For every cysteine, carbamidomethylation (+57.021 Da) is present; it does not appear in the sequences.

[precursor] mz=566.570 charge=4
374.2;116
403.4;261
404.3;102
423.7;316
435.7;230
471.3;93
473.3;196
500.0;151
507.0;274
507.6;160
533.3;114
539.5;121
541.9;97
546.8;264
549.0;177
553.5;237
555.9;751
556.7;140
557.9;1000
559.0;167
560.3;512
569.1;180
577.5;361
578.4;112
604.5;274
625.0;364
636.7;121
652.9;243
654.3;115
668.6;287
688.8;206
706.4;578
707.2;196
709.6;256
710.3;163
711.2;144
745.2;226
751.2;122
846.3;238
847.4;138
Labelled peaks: {"846.3": "y7", "423.7": "y7++", "577.5": "y10++", "533.3": "b4", "555.9": "b9++", "604.5": "b10++", "652.9": "b11++", "709.6": "b12++", "847.4": "y7 13C"}
Likeliest peptide: KKFETLSYLPPLTDEQLLK - secure, 99%
Modifications: none; Monoisotopic mass: 2262.2511 Da; Matched intensity: 27%; Cleavages seen: 5 of 18; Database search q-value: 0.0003; Measured neutral mass: 2262.251 Da; Residues whose order the peaks leave open: K1-E4, T5-L9, T13-K19

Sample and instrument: The protease used was trypsin. Fragmentation used: CID. The fragment scans are low resolution (about ±0.5 m/z).